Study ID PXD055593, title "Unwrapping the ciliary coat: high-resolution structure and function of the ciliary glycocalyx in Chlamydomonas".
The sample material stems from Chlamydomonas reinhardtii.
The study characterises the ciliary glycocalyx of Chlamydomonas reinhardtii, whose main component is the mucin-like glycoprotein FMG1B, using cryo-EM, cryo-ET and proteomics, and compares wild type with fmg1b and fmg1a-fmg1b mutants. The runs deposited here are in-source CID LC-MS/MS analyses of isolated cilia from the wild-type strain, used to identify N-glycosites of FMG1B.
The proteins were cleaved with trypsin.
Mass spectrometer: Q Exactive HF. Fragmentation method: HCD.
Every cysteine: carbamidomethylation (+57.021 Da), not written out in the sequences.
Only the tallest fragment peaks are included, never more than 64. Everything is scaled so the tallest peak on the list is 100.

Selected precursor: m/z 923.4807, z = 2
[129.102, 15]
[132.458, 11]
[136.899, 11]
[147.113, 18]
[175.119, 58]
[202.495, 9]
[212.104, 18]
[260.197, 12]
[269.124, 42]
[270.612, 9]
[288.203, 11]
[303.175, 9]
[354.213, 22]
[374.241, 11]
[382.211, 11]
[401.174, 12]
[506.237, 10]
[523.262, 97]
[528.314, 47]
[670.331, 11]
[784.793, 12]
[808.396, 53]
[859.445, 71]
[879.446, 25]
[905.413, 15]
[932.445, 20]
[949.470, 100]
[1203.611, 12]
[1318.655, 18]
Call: RLSYVTNDPNASPGNLK
Estimated probability: 90%
Also possible: none in contention
Chemical formula: C79H128N24O27 | Theoretical neutral mass: 1844.9381 Da | Error: +4.7 ppm | Matched intensity: 36% | Cleavages seen: 5 of 16 | Source protein: PPM-type phosphatase domain-containing protein (CHLRE_01g030200v5, A8HQG8) | Taxon: Chlamydomonas reinhardtii | Precursor neutral mass: 1844.947 Da
Peak annotations: 147.113 (y_1+ +K), 260.197 (y_2+ +L), 374.241 (y_3+ +N), 528.314 (y_5+ +PG), 949.470 (b_8+), 129.102 (y_1-H2O+), 932.445 (b_8-NH3+), 269.124 (internal-PGN), 382.211 (internal-PGNL)